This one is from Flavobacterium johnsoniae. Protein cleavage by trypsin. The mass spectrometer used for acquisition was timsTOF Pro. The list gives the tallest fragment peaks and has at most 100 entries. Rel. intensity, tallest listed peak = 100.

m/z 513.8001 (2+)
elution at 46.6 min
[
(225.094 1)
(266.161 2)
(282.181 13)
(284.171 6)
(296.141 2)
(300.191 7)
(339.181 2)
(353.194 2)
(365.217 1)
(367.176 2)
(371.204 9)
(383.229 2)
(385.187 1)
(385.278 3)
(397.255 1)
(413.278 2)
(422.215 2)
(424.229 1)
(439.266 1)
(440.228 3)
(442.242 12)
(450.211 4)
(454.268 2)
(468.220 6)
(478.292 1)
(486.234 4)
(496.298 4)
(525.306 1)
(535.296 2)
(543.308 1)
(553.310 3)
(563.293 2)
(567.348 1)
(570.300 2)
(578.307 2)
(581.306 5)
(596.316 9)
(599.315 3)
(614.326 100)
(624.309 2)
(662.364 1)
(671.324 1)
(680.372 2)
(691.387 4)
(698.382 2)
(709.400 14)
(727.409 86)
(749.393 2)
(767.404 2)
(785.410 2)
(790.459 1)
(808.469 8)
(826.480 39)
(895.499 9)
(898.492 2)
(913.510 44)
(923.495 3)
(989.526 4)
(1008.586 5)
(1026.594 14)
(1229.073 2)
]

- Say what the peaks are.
  y2 = 284.171, y3 = 371.204, y4 = 442.242, y6 = 614.326, y7 = 727.409, y8 = 826.480, y9 = 913.510, b3 = 300.191, b4 = 413.278, y2-H2O = 266.161, y3-H2O = 353.194, y4-H2O = 424.229, y6-H2O = 596.316, y7-H2O = 709.400, y8-H2O = 808.469, y9-H2O = 895.499, b3-H2O = 282.181, b6-H2O = 567.348, a4 = 385.278, prec = 1026.594

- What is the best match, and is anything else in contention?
  LSVLTAASHK [0.99]

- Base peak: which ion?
  The peak at m/z 614.326 comes from y6, that is, the last 6 residues (TAASHK), charge 1+.